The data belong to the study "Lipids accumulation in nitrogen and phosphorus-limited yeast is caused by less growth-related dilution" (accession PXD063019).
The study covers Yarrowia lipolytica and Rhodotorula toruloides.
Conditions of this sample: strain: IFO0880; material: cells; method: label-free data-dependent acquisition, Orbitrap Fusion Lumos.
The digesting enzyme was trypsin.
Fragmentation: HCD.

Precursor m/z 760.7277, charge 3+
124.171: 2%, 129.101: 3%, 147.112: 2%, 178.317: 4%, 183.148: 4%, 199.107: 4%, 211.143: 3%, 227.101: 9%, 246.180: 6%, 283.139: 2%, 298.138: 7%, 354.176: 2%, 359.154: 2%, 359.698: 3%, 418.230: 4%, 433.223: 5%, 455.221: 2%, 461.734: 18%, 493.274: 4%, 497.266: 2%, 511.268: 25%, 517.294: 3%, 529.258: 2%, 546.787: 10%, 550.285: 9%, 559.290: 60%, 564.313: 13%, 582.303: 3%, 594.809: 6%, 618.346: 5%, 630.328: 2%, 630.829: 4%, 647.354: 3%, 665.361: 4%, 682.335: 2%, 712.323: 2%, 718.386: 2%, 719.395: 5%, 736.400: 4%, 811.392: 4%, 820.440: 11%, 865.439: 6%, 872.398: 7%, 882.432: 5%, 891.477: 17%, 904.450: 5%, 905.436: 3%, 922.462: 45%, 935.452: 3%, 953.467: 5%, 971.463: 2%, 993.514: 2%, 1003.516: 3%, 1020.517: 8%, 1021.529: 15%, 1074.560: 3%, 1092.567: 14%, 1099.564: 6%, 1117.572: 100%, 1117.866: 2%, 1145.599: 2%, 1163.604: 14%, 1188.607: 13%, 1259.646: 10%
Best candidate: PLPNAATAEGVAAPEATTTVGDVK
Reliability: 99%
Competing matches: none found
Chemical formula: C98H162N26O36
Calculated monoisotopic mass: 2279.1645 Da
Mass error: -1.4 ppm
Intensity explained: 80%
Bonds covered: 19 of 23
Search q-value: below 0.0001
Order not shown by the fragments: P1-L2, P3-A5, G21-D22
Peaks accounted for:
  1117.572 y11+
  559.290 y11++
  922.462 b10+
  891.477 y9+
  1021.529 b11+
  1163.604 b13+
  1092.567 b12+
  1188.607 y12+
  564.313 b6+
  820.440 y8+
  1259.646 y13+
  550.285 y11-H2O++
  227.101 int PE
  1020.517 y10+
  298.138 int APE
  594.809 y12++
  246.180 y2+
  1099.564 y11-H2O+
  865.439 b9+
  719.395 y7+
  618.346 y6+
  904.450 b10-H2O+
  665.361 b7+
  736.400 b8+
  199.107 int PE-CO
  183.148 a2+
  418.230 y4+
  493.274 b5+
  647.354 b7-H2O+
  211.143 b2+
  129.101 y1-H2O+
  905.436 b10-NH3+
  517.294 y5+
  1074.560 b12-H2O+
  1003.516 b11-H2O+
  1145.599 b13-H2O+
  354.176 int PNAA
  630.328 y13++
  718.386 b8-H2O+
  359.154 int TAEG
  147.112 y1+
  283.139 int PNA
  455.221 int PNAAT